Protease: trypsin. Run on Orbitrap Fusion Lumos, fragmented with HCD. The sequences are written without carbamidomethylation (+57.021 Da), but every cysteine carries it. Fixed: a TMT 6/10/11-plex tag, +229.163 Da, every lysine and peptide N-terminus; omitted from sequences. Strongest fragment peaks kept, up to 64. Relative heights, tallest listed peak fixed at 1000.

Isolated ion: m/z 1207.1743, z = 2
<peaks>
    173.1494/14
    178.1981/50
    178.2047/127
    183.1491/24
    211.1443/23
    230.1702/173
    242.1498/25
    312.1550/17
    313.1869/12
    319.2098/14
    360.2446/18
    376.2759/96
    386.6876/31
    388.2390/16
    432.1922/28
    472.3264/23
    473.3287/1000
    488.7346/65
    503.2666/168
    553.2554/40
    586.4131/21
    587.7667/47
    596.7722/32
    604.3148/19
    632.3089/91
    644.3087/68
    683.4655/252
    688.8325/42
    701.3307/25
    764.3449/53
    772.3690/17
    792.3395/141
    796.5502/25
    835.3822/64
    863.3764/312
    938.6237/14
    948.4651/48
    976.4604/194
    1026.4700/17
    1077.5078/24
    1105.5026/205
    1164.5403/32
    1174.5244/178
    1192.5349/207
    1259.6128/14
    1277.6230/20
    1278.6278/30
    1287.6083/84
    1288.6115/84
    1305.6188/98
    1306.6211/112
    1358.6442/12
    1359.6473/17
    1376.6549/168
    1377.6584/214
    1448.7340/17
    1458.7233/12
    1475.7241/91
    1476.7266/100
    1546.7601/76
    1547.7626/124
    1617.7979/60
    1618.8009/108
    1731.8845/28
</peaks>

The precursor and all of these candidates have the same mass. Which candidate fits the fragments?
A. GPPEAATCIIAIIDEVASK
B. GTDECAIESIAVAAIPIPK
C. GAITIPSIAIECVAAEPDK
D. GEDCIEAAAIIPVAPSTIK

Which one? B, GTDECAIESIAVAAIPIPK. Matches among the b and y ions: 1 for A, 19 for B, 1 for C and 2 for D.

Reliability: 0.99
Matched peaks: y1 376.2759 | y2 473.3287 | y3 586.4131 | y4 683.4655 | y5 796.5502 | y7 938.6237 | b2 388.2390 | b3 503.2666 | b4 632.3089 | b5 792.3395 | b6 863.3764 | b7 976.4604 | b8 1105.5026 | b9 1192.5349 | b10 1305.6188 | b11 1376.6549 | b12 1475.7241 | b13 1546.7601 | b14 1617.7979 | b9-H2O 1174.5244 | b10-H2O 1287.6083 | b11-H2O 1358.6442 | a2 360.2446 | a4 604.3148 | a5 764.3449 | a6 835.3822 | a7 948.4651 | a8 1077.5078 | a9 1164.5403 | a10 1277.6230 | IP-CO internal 183.1491 | IP internal 211.1443 | AVA internal 242.1498 | AVAA internal 313.1869 | tag ion 230.1702 | a10 13C 1278.6278 | b10-H2O 13C 1288.6115 | b10 13C 1306.6211 | b11-H2O 13C 1359.6473 | b11 13C 1377.6584 | b12 13C 1476.7266 | b13 13C 1547.7626 | b14 13C 1618.8009